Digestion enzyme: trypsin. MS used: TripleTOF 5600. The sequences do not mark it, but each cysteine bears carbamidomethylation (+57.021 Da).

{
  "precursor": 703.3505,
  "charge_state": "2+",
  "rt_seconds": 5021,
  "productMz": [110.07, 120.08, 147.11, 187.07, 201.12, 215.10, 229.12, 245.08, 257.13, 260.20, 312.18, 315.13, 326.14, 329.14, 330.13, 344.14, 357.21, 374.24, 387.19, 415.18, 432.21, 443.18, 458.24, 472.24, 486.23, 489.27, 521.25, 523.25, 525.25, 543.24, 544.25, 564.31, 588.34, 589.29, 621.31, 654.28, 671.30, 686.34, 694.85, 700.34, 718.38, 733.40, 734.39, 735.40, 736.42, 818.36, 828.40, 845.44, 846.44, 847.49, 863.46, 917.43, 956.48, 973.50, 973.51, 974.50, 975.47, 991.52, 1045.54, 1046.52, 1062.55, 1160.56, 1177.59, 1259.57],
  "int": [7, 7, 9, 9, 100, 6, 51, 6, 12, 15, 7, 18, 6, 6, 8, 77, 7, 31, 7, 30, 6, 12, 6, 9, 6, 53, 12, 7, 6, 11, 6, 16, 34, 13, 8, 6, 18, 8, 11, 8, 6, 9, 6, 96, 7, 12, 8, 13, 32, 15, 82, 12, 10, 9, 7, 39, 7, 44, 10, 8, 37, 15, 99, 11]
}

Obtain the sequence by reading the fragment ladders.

In neutral form, the 2+ precursor at m/z 703.3505 has a mass of 1404.686 Da.

The y ladder begins at 19.018 (water plus a proton) and is read from the C-terminus:
y1 147.11: +128.09 = K
y2 260.20: +113.09 = L/I
y3 374.24: +114.04 = N
y4 489.27: +115.03 = D
y5 588.34: +99.07 = V
y6 735.40: +147.06 = F
y7 863.46: +128.06 = Q
y8 991.52: +128.06 = Q
y9 1062.55: +71.03 = A
y10 1177.59: +115.04 = D
Last y ion to whole peptide (MH+): 228.10 = a gap that may be D + L/I, or E + V, or M + P, or N + N (this step gives no order)

From a start of one proton (1.007), the b ions read from the N-terminal end:
b2 229.12: +228.11 = a gap that may be D + L/I, or E + V, or M + P (this step gives no order)
b3 344.14: +115.02 = D
b4 415.18: +71.04 = A
b5 543.24: +128.06 = Q
b6 671.30: +128.06 = Q
b7 818.36: +147.06 = F
b8 917.43: +99.07 = V
b(n) 1259.57: +342.14 = a gap, left open
Subtracting water and the last b ion from MH+: 128.11 = K

Reading, N- to C-terminus: <228.11>DAQQFVDNLK (unresolved stretches are given as masses). Any L could be I.

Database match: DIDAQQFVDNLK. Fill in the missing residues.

228.11 Da is DI, whose residues add up to 228.111.
Whole peptide: calculated 1404.689 Da, measured 1404.686.

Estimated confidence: 0.99
Labelled peaks:
m/z 120.08: imm F
m/z 147.11: y1
m/z 187.07: internal DA
m/z 201.12: a2
m/z 229.12: b2
m/z 257.13: internal QQ
m/z 260.20: y2
m/z 315.13: internal DAQ
m/z 329.14: internal VDN
m/z 344.14: b3
m/z 357.21: y3-NH3
m/z 374.24: y3
m/z 387.19: a4
m/z 415.18: b4
m/z 472.24: y4-NH3
m/z 489.27: y4
m/z 543.24: b5
m/z 588.34: y5
m/z 589.29: y10^2
m/z 671.30: b6
m/z 694.85: p-NH3^2
m/z 718.38: y6-NH3
m/z 735.40: y6
m/z 818.36: b7
m/z 845.44: y7-H2O
m/z 846.44: y7-NH3
m/z 863.46: y7
m/z 917.43: b8
m/z 973.51: y8-H2O
m/z 974.50: y8-NH3
m/z 991.52: y8
m/z 1045.54: y9-NH3
m/z 1062.55: y9
m/z 1160.56: y10-NH3
m/z 1177.59: y10
m/z 1259.57: b11